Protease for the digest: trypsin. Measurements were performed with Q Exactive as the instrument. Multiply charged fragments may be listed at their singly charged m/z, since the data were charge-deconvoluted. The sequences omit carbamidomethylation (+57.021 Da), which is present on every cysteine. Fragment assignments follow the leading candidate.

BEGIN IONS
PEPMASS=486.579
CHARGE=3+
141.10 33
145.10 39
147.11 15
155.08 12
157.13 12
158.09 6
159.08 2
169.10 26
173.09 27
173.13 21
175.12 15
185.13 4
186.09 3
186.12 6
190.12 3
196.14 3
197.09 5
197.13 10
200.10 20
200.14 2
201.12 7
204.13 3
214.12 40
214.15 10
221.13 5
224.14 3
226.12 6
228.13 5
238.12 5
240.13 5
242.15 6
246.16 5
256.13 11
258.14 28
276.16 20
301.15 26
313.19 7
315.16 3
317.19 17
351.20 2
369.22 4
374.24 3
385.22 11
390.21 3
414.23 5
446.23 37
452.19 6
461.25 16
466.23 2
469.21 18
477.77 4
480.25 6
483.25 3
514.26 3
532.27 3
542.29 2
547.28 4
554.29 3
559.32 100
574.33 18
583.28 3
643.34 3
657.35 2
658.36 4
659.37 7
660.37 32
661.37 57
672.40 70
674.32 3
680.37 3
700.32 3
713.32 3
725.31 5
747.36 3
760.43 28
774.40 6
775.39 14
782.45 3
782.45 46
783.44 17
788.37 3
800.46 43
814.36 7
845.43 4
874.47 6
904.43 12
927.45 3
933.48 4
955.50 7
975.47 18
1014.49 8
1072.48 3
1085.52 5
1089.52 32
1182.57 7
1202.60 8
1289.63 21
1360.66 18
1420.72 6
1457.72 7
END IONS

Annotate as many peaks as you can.
147.11 y1
276.16 y2
547.28 y4
660.37 y5
775.39 y6
904.43 y7
975.47 y8
1089.52 y9
1202.60 y10
1289.63 y11
1360.66 y12
169.10 b2
256.13 b3
369.22 b4
483.25 b5
554.29 b6
1182.57 b11
258.14 y2-H2O
643.34 y5-NH3
1072.48 y9-NH3
238.12 b3-H2O
351.20 b4-H2O
466.23 b5-NH3
583.28 b11-NH3++
141.10 a2
228.13 a3
1457.72 precursor
315.16 int. SLN
385.22 int. DIR
514.26 int. EDIR

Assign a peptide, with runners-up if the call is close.
PASLNAEDIRDEK
Reliability: almost certain, 99%

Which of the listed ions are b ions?
b2, b3, b4, b5, b6 and b11.